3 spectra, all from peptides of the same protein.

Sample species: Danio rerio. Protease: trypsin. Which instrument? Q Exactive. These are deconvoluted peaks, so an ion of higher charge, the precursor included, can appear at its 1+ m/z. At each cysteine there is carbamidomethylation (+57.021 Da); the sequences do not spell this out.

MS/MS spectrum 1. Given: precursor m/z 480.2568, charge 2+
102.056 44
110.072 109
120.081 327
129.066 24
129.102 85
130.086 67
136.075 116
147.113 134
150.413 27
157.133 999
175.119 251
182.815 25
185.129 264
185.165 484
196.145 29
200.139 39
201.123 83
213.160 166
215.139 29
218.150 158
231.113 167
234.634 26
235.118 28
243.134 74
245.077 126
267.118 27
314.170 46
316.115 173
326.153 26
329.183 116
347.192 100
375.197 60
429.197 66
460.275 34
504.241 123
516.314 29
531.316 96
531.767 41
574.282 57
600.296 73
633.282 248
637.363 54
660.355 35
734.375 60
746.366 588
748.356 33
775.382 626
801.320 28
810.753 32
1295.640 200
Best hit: ALDEALEAK - secure, 99%
Assignments: y1 147.113; y2 218.150; y3 347.192; y4 460.275; y5 531.316; y6 660.355; y7 775.382; b2 185.129; b4 429.197; y1-H2O 129.102; y1-NH3 130.086; y2-H2O 200.139; y2-NH3 201.123; y3-H2O 329.183; a2 157.133; internal LE-CO 215.139; internal LE 243.134; internal DE 245.077; internal EAL 314.170; internal DEA 316.115; immonium E 102.056

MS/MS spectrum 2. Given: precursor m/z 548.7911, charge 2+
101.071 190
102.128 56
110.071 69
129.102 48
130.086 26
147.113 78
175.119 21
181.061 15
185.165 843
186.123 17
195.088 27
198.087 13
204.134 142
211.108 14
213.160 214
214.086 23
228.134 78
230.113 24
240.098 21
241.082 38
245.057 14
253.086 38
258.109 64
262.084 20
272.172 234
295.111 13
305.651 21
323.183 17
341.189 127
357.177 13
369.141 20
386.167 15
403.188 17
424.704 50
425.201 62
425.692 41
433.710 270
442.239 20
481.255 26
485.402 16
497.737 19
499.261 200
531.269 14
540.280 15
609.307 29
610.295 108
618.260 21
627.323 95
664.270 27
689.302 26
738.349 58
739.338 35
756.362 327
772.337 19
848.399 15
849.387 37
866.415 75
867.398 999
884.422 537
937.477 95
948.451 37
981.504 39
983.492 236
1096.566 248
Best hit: LVQEQGTHGK - secure, 99%
Assignments: y1 147.113; y2 204.134; y3 341.189; y4 442.239; y5 499.261; y6 627.323; y7 756.362; y8 884.422; y9 983.492; b2 213.160; y1-H2O 129.102; y1-NH3 130.086; y2-H2O 186.123; y3-H2O 323.183; y5-H2O 481.255; y6-H2O 609.307; y6-NH3 610.295; y6-NH3²⁺ 305.651; y7-H2O 738.349; y7-NH3 739.338; y8-H2O 866.415; y8-NH3 867.398; y8-H2O²⁺ 433.710; a2 185.165; prec-NH3²⁺ 540.280; internal HG 195.088; internal VQ 228.134; internal QE-CO 230.113; internal QE-H2O 240.098; internal QE 258.109; internal VQE 357.177; internal QEQ 386.167; immonium Q 101.071; immonium H 110.071

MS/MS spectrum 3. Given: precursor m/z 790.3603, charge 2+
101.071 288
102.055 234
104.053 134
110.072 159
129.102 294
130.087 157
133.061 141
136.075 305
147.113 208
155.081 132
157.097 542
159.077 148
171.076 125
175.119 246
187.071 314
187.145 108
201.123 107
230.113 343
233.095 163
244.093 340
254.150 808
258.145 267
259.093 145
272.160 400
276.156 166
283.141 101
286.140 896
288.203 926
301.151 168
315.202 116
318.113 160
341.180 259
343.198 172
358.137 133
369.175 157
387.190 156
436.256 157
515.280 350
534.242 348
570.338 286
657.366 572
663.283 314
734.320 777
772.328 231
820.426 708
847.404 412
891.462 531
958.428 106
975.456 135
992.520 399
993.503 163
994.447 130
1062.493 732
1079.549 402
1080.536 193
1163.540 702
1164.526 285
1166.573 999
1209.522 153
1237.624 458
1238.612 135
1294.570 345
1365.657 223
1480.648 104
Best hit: VGEMTSQLAEEEEK - secure, 99%
Assignments: y1 147.113; y2 276.156; y4 534.242; y5 663.283; y6 734.320; y7 847.404; y8 975.456; y9 1062.493; y10 1163.540; y13 1480.648; b2 157.097; b3 286.140; y1-NH3 130.087; y3-H2O 387.190; y8-NH3 958.428; a2 129.102; a3 258.145; internal GEM 318.113; immonium Q 101.071; immonium E 102.055; immonium M 104.053

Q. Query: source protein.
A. Myosin-10 isoform X1 (myh10, A0A8M3BA62).